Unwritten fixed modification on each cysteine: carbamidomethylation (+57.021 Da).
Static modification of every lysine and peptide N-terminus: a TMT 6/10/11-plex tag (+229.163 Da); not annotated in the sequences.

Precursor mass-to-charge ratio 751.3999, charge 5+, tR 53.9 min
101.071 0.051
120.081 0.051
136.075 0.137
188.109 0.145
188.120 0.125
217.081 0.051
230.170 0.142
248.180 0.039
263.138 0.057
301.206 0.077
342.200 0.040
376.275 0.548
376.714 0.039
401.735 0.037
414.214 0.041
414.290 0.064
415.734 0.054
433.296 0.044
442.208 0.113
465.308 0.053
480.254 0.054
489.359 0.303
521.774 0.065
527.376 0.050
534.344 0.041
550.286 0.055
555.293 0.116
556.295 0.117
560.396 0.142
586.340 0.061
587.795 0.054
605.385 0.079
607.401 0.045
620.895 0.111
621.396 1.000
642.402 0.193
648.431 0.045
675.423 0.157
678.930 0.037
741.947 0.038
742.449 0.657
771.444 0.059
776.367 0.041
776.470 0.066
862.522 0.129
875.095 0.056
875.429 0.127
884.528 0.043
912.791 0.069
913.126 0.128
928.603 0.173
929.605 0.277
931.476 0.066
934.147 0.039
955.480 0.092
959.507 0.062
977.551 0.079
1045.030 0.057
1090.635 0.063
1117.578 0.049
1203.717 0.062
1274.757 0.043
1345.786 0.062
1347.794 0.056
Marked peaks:
376.28: y1
489.36: y2
560.40: y3
675.42: y4
776.47: y5
605.39: b3
1045.03: b15²⁺
875.10: b21³⁺
912.79: b22³⁺
955.48: b23³⁺
101.07: Imm-Q
120.08: Imm-F
136.08: Imm-Y
230.17: intact tag
875.43: b21³⁺ isotope
913.13: b22³⁺ isotope
Leading candidate: YVLM(+15.99)PEIFEHLENVEPGHGGEIQLTDALK, probability 0.90
PTMs: oxidation on M4 | Molecular formula: C164[13C]8H268N38[15N]2O51S | Monoisotopic mass: 3751.9537 Da | Intensity explained: 31% | Bond coverage: 10 of 28 | Organism: Oceanidesulfovibrio marinus | Neutral mass: 3751.963 Da

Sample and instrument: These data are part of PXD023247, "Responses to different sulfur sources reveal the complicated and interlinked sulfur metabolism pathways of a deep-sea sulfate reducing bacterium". Taxon: Oceanidesulfovibrio marinus. Conditions of this sample: run type: fraction series; strain: CS1; material: cells. The digesting enzyme was trypsin. These are HCD spectra acquired on Q Exactive Plus.